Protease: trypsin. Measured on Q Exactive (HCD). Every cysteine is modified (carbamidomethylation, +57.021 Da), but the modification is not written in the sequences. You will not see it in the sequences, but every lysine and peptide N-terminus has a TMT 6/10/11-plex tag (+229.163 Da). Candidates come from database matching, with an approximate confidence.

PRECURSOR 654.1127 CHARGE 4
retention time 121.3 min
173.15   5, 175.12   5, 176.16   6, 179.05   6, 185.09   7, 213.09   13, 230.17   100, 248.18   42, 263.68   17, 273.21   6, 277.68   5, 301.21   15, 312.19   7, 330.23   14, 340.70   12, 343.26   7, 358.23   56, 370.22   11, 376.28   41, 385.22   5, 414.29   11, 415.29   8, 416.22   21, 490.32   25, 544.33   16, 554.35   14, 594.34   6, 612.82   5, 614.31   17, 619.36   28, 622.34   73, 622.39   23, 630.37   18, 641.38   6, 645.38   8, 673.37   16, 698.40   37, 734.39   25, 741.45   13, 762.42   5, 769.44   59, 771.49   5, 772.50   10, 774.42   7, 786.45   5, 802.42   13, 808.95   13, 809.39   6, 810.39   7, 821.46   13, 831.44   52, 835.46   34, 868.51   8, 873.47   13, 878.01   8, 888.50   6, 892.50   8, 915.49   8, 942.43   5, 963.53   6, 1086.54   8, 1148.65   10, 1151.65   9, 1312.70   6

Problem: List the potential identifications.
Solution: QPVSGAVEGKEELPDENK
Match probability: 99%

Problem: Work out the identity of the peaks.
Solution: cleaved tag at 230.17, b6 at 769.44, b1 at 358.23, y5 at 831.44, y1 at 376.28, b5 at 698.40, b12^2+ at 835.46, y3 at 619.36, y4 at 734.39, y2 at 490.32, y5^2+ at 416.22, int. EGK at 544.33, int. EGKE at 673.37, a1 at 330.23, b3 at 554.35, y10^2+ at 808.95, int. PD at 213.09, y11^2+ at 873.47, a6 at 741.45, b7 at 868.51, int. GK at 415.29, int. PD-28 at 185.09, b4 at 641.38

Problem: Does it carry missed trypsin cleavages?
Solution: 1: after K10.

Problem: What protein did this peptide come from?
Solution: Caveolae-associated protein 2 (CAVIN2, O95810), residues 174 to 191.

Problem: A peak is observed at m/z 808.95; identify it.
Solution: m/z 808.95 corresponds to y10^2+, i.e. the last 10 residues (GKEELPDENK), charge 2+.

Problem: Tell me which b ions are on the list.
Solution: b1, b3, b4, b5, b6, b7 and b12.